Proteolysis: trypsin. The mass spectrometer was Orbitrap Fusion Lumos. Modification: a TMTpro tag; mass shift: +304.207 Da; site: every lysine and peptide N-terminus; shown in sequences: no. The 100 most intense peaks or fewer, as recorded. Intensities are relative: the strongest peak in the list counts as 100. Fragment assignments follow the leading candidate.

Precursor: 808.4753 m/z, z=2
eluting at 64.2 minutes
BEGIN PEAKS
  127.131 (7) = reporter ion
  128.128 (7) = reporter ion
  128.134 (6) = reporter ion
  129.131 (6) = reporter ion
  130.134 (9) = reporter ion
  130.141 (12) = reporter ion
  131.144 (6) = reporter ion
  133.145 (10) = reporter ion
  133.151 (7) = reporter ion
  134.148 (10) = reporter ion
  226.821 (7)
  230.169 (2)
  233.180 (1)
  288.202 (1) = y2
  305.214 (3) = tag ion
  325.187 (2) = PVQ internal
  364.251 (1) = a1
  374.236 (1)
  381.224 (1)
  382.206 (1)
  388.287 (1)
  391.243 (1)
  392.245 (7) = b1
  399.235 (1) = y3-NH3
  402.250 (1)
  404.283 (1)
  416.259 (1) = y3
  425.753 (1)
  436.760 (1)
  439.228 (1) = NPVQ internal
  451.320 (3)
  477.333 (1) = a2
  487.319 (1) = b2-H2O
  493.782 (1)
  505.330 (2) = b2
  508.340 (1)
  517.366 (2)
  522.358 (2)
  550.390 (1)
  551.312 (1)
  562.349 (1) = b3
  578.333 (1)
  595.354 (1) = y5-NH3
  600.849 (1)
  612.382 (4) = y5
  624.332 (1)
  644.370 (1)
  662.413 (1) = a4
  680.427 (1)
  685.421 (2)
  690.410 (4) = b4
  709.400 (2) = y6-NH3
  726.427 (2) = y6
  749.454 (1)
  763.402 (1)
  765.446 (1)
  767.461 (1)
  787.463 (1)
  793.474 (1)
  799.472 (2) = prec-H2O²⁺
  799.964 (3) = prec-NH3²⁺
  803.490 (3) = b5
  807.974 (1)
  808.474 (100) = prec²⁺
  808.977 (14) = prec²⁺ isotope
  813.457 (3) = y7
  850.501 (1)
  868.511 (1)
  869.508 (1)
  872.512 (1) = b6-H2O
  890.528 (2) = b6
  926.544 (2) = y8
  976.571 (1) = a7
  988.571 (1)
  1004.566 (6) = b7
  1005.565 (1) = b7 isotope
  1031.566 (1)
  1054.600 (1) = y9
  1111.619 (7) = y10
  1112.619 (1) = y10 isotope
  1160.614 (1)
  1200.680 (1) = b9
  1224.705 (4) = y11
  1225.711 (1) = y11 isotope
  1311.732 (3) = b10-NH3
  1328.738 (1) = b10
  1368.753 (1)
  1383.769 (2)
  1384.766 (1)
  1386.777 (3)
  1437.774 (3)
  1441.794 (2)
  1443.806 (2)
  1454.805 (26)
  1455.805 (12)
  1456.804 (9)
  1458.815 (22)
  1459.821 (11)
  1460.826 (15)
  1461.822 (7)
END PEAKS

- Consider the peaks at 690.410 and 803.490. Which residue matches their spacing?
  The step is 113.080; leucine or isoleucine (L/I) has residue mass 113.084 and matches it.

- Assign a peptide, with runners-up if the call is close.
  SIGQLSNPVQIR, 0.99